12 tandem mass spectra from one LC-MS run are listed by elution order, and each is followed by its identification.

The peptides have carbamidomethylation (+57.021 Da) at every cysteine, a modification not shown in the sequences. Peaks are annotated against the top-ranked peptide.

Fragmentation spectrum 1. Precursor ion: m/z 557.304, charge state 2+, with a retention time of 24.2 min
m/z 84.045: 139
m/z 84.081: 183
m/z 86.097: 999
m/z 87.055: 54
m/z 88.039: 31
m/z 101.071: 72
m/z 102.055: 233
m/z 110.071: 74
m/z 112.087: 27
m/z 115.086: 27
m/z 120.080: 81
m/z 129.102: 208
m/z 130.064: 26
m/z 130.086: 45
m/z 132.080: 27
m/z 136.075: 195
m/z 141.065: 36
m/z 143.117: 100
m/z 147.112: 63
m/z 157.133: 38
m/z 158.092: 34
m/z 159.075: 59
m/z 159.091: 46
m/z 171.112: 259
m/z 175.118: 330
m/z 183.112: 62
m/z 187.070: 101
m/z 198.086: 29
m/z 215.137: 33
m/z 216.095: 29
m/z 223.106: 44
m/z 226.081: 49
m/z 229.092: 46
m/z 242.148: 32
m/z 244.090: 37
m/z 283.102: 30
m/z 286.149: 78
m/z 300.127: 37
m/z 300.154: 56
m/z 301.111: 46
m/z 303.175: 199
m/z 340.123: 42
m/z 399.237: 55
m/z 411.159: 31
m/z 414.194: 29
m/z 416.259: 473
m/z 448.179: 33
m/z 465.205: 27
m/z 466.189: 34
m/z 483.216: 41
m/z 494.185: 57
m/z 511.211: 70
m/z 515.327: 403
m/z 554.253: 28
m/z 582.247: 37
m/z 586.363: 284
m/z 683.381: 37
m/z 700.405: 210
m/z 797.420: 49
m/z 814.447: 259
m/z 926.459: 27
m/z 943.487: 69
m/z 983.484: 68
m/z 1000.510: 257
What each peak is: imm. E-H2O = 84.045 | imm. L/I = 86.097 | imm. N = 87.055 | imm. Q = 101.071 | imm. E = 102.055 | imm. R-NH3 = 112.087 | a2 = 143.117 | y1-NH3 = 158.092 | GE-CO internal = 159.075 | b2 = 171.112 | y1 = 175.118 | GE internal = 187.070 | EN-CO internal = 216.095 | EN-H2O internal = 226.081 | NN internal = 229.092 | LQ internal = 242.148 | EN internal = 244.090 | GEN-H2O internal = 283.102 | y2-NH3 = 286.149 | NNA internal = 300.127 | b3 = 300.154 | GEN internal = 301.111 | y2 = 303.175 | y3-NH3 = 399.237 | b4 = 414.194 | y3 = 416.259 | b5-NH3 = 511.211 | y4 = 515.327 | b6-NH3 = 582.247 | y5 = 586.363 | y6-NH3 = 683.381 | y6 = 700.405 | y7-NH3 = 797.420 | y7 = 814.447 | y8-NH3 = 926.459 | y8 = 943.487 | y9-NH3 = 983.484 | y9 = 1000.510
Suggested sequence: LGENNAVLQR - 0.99
Elemental formula: C46H80N16O16

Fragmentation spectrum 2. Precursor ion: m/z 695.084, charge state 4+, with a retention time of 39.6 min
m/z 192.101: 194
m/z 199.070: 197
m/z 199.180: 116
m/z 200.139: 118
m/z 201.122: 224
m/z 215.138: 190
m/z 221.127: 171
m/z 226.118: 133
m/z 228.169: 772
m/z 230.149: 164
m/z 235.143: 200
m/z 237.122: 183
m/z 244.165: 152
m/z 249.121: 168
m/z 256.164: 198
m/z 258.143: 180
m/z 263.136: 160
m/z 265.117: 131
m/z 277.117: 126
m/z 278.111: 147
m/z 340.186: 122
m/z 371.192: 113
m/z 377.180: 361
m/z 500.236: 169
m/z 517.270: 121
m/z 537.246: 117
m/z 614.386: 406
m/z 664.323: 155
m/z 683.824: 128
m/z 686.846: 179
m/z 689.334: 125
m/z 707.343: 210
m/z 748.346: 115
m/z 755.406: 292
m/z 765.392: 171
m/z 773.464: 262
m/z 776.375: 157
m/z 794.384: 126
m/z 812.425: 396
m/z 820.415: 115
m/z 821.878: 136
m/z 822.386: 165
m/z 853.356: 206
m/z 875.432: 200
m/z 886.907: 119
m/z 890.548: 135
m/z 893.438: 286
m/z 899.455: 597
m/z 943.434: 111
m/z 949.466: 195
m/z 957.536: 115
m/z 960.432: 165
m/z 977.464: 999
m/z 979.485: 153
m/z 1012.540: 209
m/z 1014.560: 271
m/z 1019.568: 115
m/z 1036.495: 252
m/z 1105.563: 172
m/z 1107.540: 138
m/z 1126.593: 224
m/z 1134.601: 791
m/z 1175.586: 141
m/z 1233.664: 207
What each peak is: b3-H2O = 226.118 | y2-NH3 = 258.143 | y4 = 517.270 | y11++ = 683.824 | y12++ = 748.346 | y6 = 765.392 | y13++ = 821.878 | y13++ isotope = 822.386 | b10-H2O = 875.432 | b10 = 893.438 | b18++ = 949.466 | y8-NH3 = 960.432 | y8 = 977.464 | y9 = 1105.563
Suggested sequence: VSGPSHAGLSIEFECTKPDTFNQQK - 0.90
Elemental formula: C120H185N33O41S

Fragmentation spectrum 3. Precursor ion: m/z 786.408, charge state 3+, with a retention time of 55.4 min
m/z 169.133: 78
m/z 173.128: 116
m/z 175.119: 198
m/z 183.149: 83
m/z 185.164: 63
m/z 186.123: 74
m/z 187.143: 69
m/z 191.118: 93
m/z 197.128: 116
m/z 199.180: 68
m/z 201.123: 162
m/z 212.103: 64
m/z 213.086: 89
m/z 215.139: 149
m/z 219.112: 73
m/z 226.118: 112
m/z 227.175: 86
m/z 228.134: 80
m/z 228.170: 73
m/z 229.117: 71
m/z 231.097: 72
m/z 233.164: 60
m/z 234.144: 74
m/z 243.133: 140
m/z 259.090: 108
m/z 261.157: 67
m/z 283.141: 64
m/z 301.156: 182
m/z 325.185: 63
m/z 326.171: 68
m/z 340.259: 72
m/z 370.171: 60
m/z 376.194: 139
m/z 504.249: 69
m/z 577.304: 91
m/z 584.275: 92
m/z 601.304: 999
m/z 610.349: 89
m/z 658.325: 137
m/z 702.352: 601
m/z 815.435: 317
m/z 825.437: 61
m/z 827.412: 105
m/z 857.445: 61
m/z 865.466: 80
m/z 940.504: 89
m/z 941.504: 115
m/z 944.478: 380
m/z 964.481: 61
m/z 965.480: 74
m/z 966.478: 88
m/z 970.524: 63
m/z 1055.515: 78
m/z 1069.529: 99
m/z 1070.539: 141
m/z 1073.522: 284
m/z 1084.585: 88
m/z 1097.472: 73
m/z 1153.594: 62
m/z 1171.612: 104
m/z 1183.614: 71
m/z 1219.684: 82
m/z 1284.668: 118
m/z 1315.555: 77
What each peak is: SL-CO internal = 173.128 | y1 = 175.119 | IT-CO internal = 187.143 | a2 = 191.118 | IT-H2O internal = 197.128 | SL internal = 201.123 | IT internal = 215.139 | b2 = 219.112 | PQ internal = 226.118 | LN internal = 228.134 | DL internal = 229.117 | EE-CO internal = 231.097 | LE internal = 243.133 | EE internal = 259.090 | QGP internal = 283.141 | y6++ = 301.156 | PQGS internal = 370.171 | y4 = 376.194 | y5 = 504.249 | b11-H2O++ = 577.304 | y6-NH3 = 584.275 | y6 = 601.304 | y7 = 702.352 | y8 = 815.435 | b8 = 857.445 | y9 = 944.478 | y10-H2O = 1055.515 | y10 = 1073.522 | b10 = 1084.585 | b11-H2O = 1153.594 | b11 = 1171.612
Suggested sequence: FAQGPLKDLNSLEEITPQGSGR - 0.99
Elemental formula: C102H165N29O35

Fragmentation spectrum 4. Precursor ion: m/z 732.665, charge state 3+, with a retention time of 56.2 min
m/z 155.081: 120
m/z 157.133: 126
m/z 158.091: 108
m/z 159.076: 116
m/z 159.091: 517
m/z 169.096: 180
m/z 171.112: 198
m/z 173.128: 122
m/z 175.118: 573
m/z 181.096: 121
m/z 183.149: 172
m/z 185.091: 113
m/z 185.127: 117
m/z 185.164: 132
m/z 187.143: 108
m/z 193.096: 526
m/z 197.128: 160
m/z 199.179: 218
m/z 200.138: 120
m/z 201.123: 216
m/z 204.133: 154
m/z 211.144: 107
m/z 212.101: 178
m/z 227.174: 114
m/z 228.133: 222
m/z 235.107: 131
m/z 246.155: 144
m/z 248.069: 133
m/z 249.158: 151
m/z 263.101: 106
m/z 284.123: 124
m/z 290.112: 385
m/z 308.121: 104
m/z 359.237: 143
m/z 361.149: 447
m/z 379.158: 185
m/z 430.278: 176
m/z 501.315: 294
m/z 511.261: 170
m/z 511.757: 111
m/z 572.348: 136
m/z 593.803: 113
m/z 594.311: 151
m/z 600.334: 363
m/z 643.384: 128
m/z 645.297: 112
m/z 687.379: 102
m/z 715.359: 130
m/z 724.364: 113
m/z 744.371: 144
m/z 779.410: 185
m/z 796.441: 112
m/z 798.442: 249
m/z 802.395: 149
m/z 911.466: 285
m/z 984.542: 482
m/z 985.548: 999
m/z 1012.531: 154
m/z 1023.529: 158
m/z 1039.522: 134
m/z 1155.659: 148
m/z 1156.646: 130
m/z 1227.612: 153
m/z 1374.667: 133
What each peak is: y1-NH3 = 158.091 | y1 = 175.118 | y5 = 501.315 | y7 = 687.379 | y8 = 802.395 | y10 = 1012.531
Suggested sequence: TSDDTTPTDYSPIDADLGVGR - 0.90
Elemental formula: C91H142N24O39

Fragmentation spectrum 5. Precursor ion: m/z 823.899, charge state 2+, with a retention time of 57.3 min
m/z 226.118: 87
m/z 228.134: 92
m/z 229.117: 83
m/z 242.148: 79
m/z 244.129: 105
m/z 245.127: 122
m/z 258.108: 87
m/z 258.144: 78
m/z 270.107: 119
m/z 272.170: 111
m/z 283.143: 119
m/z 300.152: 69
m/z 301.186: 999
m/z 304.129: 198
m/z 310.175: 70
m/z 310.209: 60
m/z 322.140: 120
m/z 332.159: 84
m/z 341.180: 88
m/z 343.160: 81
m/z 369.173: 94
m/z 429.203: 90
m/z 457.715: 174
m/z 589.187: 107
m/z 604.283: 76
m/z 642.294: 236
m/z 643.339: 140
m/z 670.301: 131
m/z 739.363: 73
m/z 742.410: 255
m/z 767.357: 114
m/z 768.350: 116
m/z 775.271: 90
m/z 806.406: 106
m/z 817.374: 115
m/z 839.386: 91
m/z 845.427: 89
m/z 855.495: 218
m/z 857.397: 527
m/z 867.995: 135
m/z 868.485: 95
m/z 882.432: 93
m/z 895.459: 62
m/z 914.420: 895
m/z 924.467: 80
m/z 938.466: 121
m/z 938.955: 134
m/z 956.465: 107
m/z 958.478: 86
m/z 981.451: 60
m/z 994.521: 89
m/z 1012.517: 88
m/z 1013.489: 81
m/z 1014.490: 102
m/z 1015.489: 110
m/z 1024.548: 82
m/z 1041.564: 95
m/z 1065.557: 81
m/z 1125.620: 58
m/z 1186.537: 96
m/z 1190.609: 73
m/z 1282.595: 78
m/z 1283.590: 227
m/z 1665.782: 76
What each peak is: y3 = 301.186 | VEN internal = 343.160 | b6-NH3 = 589.187 | y6 = 643.339 | y7 = 742.410 | b7-NH3 = 775.271 | y8 = 855.495 | y9-NH3 = 1024.548 | y9 = 1041.564
Suggested sequence: FGGDDNWIVENVPGK - 0.90
Elemental formula: C74H107N19O24

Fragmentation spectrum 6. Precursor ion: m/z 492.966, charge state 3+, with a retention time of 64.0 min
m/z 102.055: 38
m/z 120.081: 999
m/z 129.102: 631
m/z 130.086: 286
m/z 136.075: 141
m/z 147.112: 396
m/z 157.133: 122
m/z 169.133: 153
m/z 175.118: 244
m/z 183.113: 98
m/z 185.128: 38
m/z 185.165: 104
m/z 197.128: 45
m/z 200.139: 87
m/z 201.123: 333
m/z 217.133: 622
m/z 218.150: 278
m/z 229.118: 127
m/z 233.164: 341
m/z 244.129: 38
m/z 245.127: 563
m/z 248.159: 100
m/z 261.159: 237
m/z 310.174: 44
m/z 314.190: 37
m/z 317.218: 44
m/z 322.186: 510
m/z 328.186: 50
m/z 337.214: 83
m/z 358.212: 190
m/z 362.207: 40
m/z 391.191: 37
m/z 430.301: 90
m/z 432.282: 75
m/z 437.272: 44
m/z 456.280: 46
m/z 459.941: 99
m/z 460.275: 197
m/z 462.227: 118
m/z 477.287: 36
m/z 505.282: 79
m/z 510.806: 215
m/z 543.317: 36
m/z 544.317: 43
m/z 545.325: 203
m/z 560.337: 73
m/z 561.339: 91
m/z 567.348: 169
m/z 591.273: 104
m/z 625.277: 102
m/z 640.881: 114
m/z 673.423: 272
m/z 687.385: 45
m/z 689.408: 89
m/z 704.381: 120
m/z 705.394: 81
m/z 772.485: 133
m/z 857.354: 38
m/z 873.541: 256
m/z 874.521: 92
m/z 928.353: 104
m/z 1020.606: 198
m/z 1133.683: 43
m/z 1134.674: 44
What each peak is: imm. F = 120.081 | y1-H2O = 129.102 | y1-NH3 = 130.086 | y1 = 147.112 | a2 = 169.133 | b2 = 197.128 | y2-H2O = 200.139 | y2-NH3 = 201.123 | PF-CO internal = 217.133 | y2 = 218.150 | DL internal = 229.118 | FL-CO internal = 233.164 | KD internal = 244.129 | PF internal = 245.127 | FL internal = 261.159 | y3 = 317.218 | DLV internal = 328.186 | y6++ = 337.214 | PFL internal = 358.212 | LFT internal = 362.207 | y4 = 430.301 | y8++ = 437.272 | VKDL internal = 456.280 | y12+++ = 459.941 | PFLF internal = 505.282 | y9++ = 510.806 | y5 = 545.325 | y10++ = 567.348 | y11++ = 640.881 | y6 = 673.423 | b6-H2O = 687.385 | y12++ = 689.408 | b6 = 705.394 | y7 = 772.485 | y8 = 873.541 | y9 = 1020.606 | y10 = 1133.683
Suggested sequence: VPFLFTVKDLVAK - 0.99
Elemental formula: C73H117N15O17

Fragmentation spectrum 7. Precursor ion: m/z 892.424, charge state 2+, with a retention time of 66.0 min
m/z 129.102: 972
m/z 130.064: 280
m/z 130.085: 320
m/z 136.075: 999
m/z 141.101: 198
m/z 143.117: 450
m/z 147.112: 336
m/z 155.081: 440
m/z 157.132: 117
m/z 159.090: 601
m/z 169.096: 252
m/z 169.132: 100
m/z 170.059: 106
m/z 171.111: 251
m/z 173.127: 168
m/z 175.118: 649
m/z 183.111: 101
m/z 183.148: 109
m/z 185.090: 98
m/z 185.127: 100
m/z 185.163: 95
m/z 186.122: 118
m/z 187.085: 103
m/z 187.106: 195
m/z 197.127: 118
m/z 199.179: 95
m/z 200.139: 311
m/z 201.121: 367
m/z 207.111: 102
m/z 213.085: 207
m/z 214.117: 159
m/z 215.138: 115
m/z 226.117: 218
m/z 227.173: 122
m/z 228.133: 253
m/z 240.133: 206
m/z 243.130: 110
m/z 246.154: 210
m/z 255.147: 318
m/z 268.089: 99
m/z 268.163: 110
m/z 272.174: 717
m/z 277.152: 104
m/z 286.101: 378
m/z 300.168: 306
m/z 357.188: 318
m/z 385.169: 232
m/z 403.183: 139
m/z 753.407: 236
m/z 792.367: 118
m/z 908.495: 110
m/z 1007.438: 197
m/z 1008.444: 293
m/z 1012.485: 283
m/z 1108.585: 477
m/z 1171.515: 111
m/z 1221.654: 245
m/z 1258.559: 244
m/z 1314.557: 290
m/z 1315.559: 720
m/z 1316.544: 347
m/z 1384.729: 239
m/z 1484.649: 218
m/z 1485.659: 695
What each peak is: imm. Y = 136.075 | imm. W = 159.090 | y1 = 175.118 | GIG internal = 228.133 | y2 = 246.154 | a2 = 272.174 | b2 = 300.168 | b3 = 357.188 | y8 = 1007.438 | y11 = 1314.557 | y13 = 1484.649
Suggested sequence: WLGIGSYSEWTEEAR - 0.90
Elemental formula: C81H114N20O26

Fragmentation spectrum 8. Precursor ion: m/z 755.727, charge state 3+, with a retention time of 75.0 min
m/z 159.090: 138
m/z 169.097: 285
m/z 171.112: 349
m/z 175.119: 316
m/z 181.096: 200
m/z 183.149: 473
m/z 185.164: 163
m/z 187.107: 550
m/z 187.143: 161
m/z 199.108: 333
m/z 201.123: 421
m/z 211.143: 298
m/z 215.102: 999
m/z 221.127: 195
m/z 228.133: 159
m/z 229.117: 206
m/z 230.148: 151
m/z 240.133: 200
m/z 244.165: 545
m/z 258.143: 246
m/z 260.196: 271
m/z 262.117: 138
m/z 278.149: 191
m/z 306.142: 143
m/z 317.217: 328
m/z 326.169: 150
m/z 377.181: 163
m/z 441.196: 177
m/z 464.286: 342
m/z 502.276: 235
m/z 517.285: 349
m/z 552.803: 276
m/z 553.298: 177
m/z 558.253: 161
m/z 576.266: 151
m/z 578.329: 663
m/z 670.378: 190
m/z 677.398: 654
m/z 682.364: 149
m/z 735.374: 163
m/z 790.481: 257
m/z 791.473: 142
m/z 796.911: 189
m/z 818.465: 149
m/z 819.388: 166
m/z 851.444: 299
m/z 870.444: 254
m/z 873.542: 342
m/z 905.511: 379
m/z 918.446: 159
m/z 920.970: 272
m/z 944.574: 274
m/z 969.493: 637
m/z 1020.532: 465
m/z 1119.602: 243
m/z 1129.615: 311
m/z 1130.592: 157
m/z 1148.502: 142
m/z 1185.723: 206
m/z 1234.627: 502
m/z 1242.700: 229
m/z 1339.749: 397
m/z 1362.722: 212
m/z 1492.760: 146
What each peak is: GI internal = 171.112 | PT-H2O internal = 181.096 | LP-CO internal = 183.149 | a2 = 187.107 | PT internal = 199.108 | DL-CO internal = 201.123 | LP internal = 211.143 | b2 = 215.102 | DL internal = 229.117 | EK-CO internal = 230.148 | EK-H2O internal = 240.133 | EK internal = 258.143 | y2 = 260.196 | NF internal = 262.117 | y3 = 317.217 | DLP internal = 326.169 | y4 = 464.286 | PTFTE internal = 576.266 | y5 = 578.329 | y6 = 677.398 | y7 = 790.481 | y14++ = 796.911 | y15++ = 870.444 | y8 = 905.511 | y16++ = 920.970 | y17++ = 969.493 | y9 = 1020.532 | y10 = 1119.602 | y11 = 1234.627 | y12 = 1362.722
Suggested sequence: VDLPTFTEKDVDDIVNFGIK - 0.99
Elemental formula: C103H161N23O34

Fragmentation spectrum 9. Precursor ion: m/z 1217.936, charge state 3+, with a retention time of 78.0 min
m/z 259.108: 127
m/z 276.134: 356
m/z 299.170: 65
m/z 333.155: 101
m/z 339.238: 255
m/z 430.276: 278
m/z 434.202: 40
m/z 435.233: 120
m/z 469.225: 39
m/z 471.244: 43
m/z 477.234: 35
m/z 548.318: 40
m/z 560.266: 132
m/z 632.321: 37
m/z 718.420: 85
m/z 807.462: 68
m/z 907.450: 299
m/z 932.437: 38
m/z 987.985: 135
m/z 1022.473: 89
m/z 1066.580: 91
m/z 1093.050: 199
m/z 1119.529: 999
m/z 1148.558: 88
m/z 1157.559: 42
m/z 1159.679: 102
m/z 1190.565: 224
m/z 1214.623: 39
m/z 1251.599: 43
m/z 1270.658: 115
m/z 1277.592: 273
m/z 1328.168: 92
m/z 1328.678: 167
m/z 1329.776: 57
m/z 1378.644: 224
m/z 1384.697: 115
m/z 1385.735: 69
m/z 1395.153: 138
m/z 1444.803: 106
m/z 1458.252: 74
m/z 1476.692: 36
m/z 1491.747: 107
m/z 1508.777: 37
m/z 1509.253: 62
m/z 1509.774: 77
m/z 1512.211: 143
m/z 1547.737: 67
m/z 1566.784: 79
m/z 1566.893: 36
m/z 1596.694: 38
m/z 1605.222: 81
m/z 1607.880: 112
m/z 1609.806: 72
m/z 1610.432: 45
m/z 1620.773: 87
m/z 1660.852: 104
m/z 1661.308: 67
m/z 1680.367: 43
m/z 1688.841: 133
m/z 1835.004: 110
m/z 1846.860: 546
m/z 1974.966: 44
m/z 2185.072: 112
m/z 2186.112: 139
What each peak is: b2-NH3 = 259.108 | b2 = 276.134 | b3 = 333.155 | PIK internal = 339.238 | y4 = 430.276 | b4 = 434.202 | DLLE internal = 471.244 | DTFI internal = 477.234 | y11++ = 560.266 | y9 = 907.450 | y19++ = 987.985 | y10 = 1022.473 | y21++ = 1093.050 | y11 = 1119.529 | y22-H2O++ = 1148.558 | y22++ = 1157.559 | y12 = 1190.565 | y24++ = 1270.658 | y13 = 1277.592 | y25++ = 1328.168 | y25++ isotope = 1328.678 | y14 = 1378.644 | y26++ = 1384.697 | y27++ = 1458.252 | y15 = 1491.747 | y28++ = 1508.777 | b14-NH3 = 1547.737 | y30++ = 1609.806 | y16 = 1620.773 | y32++ = 1688.841 | y18 = 1846.860 | y19 = 1974.966 | y21 = 2185.072
Suggested sequence: FQGTSDTFIDLLEPIKPEELTSAPDSTSSDALAR - 0.99
Elemental formula: C159H251N39O59

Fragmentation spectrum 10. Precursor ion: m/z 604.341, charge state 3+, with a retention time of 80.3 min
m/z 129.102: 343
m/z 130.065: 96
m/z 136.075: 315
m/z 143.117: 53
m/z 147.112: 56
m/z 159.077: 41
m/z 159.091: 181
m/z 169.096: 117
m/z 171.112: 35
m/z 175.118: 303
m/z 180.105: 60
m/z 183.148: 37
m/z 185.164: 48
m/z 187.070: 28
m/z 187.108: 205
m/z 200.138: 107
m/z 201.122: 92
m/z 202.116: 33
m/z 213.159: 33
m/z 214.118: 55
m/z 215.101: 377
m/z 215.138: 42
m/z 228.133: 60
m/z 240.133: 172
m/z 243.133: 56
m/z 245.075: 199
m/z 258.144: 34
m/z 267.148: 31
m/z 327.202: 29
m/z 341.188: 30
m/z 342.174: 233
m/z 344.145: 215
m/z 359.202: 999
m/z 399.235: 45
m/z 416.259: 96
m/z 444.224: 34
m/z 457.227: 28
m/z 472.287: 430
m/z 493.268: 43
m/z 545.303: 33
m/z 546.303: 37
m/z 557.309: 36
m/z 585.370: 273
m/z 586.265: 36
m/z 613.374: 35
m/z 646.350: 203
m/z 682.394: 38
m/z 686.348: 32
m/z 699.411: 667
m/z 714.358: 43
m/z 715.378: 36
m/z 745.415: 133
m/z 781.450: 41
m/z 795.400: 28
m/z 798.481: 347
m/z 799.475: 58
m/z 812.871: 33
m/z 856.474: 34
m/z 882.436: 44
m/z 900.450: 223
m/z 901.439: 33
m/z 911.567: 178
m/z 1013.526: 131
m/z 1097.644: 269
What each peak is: imm. W = 159.091 | y1 = 175.118 | y3++ = 180.105 | IV-CO internal = 185.164 | a2 = 187.108 | IV internal = 213.159 | VN internal = 214.118 | b2 = 215.101 | EI-CO internal = 215.138 | y4-NH3++ = 228.133 | EK-H2O internal = 240.133 | EI internal = 243.133 | DE internal = 245.075 | EK internal = 258.144 | IVN internal = 327.202 | y3-H2O = 341.188 | y3-NH3 = 342.174 | b3 = 344.145 | y3 = 359.202 | WIV internal = 399.235 | EKW internal = 444.224 | b4 = 457.227 | y4 = 472.287 | IEKW internal = 557.309 | y5 = 585.370 | b5 = 586.265 | y10++ = 613.374 | y6-NH3 = 682.394 | y6 = 699.411 | b6 = 714.358 | y7-NH3 = 781.450 | y7 = 798.481 | y14++ = 856.474 | b7-H2O = 882.436 | b7 = 900.450 | y8 = 911.567 | b8 = 1013.526 | y9 = 1097.644
Suggested sequence: VDEIEKWIVNLLPSR - 0.99
Elemental formula: C83H135N21O24

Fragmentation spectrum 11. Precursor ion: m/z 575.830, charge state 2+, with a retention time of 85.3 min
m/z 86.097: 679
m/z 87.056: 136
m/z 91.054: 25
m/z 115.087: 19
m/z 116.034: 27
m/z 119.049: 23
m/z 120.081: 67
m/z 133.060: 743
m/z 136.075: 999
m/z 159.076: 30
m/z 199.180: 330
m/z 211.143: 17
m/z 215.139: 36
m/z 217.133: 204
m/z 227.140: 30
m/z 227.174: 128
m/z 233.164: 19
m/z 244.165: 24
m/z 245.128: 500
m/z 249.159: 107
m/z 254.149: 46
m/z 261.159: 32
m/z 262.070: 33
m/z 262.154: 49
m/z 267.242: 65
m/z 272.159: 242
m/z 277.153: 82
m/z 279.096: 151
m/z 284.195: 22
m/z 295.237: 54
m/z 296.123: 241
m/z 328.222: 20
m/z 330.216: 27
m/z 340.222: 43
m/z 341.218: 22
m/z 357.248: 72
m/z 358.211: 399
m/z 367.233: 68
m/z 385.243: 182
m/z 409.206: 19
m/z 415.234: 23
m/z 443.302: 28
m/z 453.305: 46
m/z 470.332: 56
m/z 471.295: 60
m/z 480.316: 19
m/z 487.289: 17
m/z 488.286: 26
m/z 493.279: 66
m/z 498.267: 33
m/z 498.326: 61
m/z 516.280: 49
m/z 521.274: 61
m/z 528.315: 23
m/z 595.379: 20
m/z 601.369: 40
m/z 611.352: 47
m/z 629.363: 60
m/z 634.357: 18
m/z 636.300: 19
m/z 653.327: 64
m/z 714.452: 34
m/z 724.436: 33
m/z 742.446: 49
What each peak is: imm. L/I = 86.097 | imm. N = 87.056 | y1-NH3 = 116.034 | imm. F = 120.081 | y1 = 133.060 | imm. Y = 136.075 | TG internal = 159.076 | a2 = 199.180 | LP internal = 211.143 | IT internal = 215.139 | PF-CO internal = 217.133 | b2 = 227.174 | FL-CO internal = 233.164 | PF internal = 245.128 | LY-CO internal = 249.159 | ITG-H2O internal = 254.149 | FL internal = 261.159 | ITG internal = 272.159 | LY internal = 277.153 | y2-NH3 = 279.096 | y2 = 296.123 | b3 = 328.222 | a4 = 357.248 | LPF internal = 358.211 | b4-H2O = 367.233 | b4 = 385.243 | y3 = 409.206 | GLPF internal = 415.234 | a5 = 470.332 | LPFL internal = 471.295 | b5-H2O = 480.316 | b5 = 498.326 | PFLY internal = 521.274 | b6 = 595.379 | y5-NH3 = 636.300 | y5 = 653.327 | a7 = 714.452 | b7-H2O = 724.436 | b7 = 742.446
Suggested sequence: LITGLPFLYN - 0.99
Elemental formula: C57H87N11O14

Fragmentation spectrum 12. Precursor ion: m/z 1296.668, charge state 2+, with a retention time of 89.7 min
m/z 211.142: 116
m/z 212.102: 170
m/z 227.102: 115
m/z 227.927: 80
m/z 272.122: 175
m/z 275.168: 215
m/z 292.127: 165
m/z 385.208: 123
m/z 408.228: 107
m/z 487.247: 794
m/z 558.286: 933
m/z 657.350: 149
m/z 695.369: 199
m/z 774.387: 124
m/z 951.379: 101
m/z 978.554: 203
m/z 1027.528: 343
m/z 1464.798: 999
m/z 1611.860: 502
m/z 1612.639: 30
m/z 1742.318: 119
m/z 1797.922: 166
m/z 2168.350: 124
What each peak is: PN internal = 212.102 | b3-H2O = 272.122 | y3 = 275.168 | YQ internal = 292.127 | b4-H2O = 385.208 | y5 = 487.247 | y6 = 558.286 | y7 = 657.350 | y11 = 1027.528 | y15 = 1464.798 | y16 = 1611.860 | y17 = 1797.922
Suggested sequence: TTSIYQTWFPNLLGEALVAPDGAK - 0.90
Elemental formula: C120H182N28O36

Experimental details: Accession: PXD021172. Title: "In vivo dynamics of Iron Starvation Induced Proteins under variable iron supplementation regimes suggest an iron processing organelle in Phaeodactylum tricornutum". Material from Phaeodactylum tricornutum was analysed. Enzyme: trypsin. Spectra from Q Exactive Plus.